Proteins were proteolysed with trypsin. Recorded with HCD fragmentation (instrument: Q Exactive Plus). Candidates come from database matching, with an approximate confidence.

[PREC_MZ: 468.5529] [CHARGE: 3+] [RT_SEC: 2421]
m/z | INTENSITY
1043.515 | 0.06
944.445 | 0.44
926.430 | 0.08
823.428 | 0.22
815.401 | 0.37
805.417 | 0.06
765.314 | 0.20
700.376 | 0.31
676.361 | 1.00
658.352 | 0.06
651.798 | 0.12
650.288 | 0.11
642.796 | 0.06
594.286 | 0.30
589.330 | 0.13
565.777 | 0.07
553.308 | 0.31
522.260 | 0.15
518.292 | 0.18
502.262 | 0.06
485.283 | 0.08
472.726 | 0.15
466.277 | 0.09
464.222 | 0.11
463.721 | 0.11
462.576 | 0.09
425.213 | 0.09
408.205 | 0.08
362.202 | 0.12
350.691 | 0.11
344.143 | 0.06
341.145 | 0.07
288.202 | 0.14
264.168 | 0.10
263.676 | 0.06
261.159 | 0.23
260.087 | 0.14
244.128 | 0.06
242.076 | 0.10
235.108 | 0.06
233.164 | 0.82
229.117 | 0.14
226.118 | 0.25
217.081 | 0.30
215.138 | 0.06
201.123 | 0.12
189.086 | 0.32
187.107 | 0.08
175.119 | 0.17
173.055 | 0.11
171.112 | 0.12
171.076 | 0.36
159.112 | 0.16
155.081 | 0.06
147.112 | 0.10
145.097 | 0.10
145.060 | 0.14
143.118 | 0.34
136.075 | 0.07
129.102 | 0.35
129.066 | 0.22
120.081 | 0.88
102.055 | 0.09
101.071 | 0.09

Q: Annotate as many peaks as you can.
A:
  147.112 y1
  466.277 y3
  553.308 y4
  700.376 y5
  350.691 y5^2+
  815.401 y6
  408.205 y6^2+
  944.445 y7
  472.726 y7^2+
  1043.515 y8
  522.260 y8^2+
  565.777 y9^2+
  594.286 y10^2+
  651.798 y11^2+
  217.081 b2
  129.102 y1-H2O
  926.430 y7-H2O
  463.721 y7-H2O^2+
  642.796 y11-H2O^2+
  189.086 a2
  226.118 internal GSV-H2O
  242.076 internal DGS-H2O
  244.128 internal GSV
  260.087 internal DGS
  344.143 internal VED
  102.055 immonium E
  120.081 immonium F
  136.075 immonium Y
  464.222 y7-H2O^2+ isotope

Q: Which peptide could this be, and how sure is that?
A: TDGSVEDFSYRK [99%]
Probably co-isolated: LFSAGVGSAK, charge 2, m/z 468.76; its peaks: b2 261.159, y4 362.202, y6 518.292, y7 589.330, y8 676.361, y9 823.428